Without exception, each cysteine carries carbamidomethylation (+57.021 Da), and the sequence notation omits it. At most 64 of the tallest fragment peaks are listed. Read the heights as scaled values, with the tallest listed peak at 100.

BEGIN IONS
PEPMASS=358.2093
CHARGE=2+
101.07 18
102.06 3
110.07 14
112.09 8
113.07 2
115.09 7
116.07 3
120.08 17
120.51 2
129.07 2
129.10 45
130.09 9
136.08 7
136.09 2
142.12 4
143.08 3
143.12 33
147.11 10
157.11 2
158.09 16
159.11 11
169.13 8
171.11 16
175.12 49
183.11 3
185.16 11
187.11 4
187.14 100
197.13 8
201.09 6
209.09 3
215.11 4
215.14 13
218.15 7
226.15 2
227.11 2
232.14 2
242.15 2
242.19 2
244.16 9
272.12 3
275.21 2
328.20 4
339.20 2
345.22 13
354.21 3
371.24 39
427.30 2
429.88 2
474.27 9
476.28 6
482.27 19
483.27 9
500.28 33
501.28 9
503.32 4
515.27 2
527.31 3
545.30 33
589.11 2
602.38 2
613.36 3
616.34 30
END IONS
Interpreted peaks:
175.12 y1
232.14 y2
345.22 y3
474.27 y4
545.30 y5
616.34 y6
171.11 b2
242.15 b3
157.11 y1-H2O
158.09 y1-NH3
215.11 y2-NH3
328.20 y3-NH3
143.12 a2
272.12 internal-AAE
102.06 E immonium
112.09 R-NH3 immonium
Call: VAAELGR (confidence 99%)
Modified residues: none
Elemental formula: C30H54N10O10
Calculated monoisotopic mass: 714.4024 Da
Intensity explained: 32%
Backbone bonds with an ion: 6 of 6
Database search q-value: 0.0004
Protein: ATP synthase subunit G (NCU00644, Q7SI08)
Residues: 93-99
Protein's organism: Neurospora crassa
Residues whose order the peaks leave open: none

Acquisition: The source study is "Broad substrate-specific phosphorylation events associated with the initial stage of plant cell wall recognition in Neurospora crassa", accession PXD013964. The sample was taken from Neurospora crassa. The sample: strain: FGSC 2489; genotype: wild type; medium: Vogel's salts, pre-grown on 2% sucrose; treatment: glucomannodextrins; dose: 2 mM; time: 2 minute. Enzymatic digestion was performed using trypsin. Mass spectrometer: Q Exactive.